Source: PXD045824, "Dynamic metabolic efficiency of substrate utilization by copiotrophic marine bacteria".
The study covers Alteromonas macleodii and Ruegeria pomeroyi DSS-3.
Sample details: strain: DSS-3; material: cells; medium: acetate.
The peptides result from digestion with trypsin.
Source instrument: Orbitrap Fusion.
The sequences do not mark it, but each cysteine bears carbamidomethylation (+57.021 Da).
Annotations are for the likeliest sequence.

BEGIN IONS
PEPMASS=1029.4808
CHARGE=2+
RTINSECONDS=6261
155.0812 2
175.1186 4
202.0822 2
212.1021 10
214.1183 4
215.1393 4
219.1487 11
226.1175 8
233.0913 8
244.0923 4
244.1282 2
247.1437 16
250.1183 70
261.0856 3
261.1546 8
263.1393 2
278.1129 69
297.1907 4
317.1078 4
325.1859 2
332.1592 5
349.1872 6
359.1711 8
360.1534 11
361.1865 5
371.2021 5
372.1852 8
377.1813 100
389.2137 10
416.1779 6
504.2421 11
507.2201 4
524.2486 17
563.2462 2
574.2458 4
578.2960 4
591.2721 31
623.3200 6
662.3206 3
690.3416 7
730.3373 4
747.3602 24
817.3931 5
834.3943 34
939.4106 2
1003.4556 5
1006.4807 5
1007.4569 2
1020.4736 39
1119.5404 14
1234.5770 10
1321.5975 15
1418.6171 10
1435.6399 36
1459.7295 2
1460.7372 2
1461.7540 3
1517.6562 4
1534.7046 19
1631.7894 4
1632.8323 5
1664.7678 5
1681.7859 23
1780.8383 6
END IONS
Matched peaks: 261.1546 y2 | 389.2137 y3 | 504.2421 y4 | 591.2721 y5 | 690.3416 y6 | 747.3602 y7 | 834.3943 y8 | 1020.4736 y9 | 1119.5404 y10 | 1234.5770 y11 | 1321.5975 y12 | 1435.6399 y13 | 1534.7046 y14 | 1681.7859 y15 | 1780.8383 y16 | 278.1129 b2 | 377.1813 b3 | 524.2486 b4 | 623.3200 b5 | 939.4106 b8 | 244.1282 y2-NH3 | 371.2021 y3-H2O | 372.1852 y3-NH3 | 574.2458 y5-NH3 | 730.3373 y7-NH3 | 1003.4556 y9-NH3 | 1418.6171 y13-NH3 | 1664.7678 y15-NH3 | 261.0856 b2-NH3 | 359.1711 b3-H2O | 360.1534 b3-NH3 | 507.2201 b4-NH3 | 250.1183 a2 | 349.1872 a3 | 202.0822 int NS | 214.1183 int VN | 219.1487 int VF-CO | 244.0923 int DQ | 247.1437 int VF | 263.1393 int YV | 317.1078 int NSD | 361.1865 int FVN | 416.1779 int VNSD
Shortlist: {"NYVFVNSDVWSGVSDQNK": "99%"}
Modifications: none; Monoisotopic mass: 2056.9490 Da; Precursor mass error: -1.0 ppm; Bonds covered: 15 of 17; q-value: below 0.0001; Protein match: Bacterial extracellular solute-binding protein, family 7 (SPO3665, Q5LM98); Residues: 231-248; Species: Ruegeria pomeroyi; Measured neutral mass: 2056.947 Da